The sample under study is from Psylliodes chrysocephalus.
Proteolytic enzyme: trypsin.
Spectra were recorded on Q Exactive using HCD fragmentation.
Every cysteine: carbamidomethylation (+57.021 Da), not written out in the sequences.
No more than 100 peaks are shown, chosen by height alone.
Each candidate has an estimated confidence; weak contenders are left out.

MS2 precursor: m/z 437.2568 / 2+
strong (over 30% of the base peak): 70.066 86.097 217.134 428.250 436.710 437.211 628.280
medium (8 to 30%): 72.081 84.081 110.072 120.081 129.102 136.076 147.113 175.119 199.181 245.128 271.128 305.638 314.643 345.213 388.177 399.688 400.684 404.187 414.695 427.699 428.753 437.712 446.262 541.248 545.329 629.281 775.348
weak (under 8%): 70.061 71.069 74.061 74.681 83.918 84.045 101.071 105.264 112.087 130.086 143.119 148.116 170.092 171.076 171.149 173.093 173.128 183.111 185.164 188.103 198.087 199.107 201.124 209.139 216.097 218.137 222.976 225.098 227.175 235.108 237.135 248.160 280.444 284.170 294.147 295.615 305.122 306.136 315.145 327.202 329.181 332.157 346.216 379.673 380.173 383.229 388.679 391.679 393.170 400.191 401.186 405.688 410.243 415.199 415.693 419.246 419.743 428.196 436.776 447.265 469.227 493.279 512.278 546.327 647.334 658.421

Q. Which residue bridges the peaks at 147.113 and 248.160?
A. gap=101.047; residue=threonine (T); residue mass=101.048

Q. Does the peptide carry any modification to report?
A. Negative.

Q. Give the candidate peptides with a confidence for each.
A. QSLVTPTK (99%)

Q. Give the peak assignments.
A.
immonium P 70.066
immonium P iso1 71.069
immonium V 72.081
immonium T 74.061
immonium Q-NH3 84.045
immonium K-NH3 84.081
immonium L/I 86.097
a1 101.071
y1-H2O 129.102
y1-NH3 130.086
y1 147.113
y1 iso1 148.116
a2 188.103
b2-H2O 198.087
b2 216.097
y2 248.160
y3-H2O 327.202
b3 329.181
y3 345.213
y3 iso1 346.216
b4-H2O 410.243
b4 428.250
y4 446.262
y4 iso1 447.265
y5 545.329

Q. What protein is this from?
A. N-acyl-aliphatic-L-amino acid amidohydrolase (PSYICH_LOCUS15695, A0A9P0DDZ4), residues 313 to 320.

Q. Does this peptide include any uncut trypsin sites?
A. Missed cleavages: none.

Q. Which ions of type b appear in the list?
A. b2, b3 and b4.

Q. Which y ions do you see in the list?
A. y1, y2, y3, y4 and y5.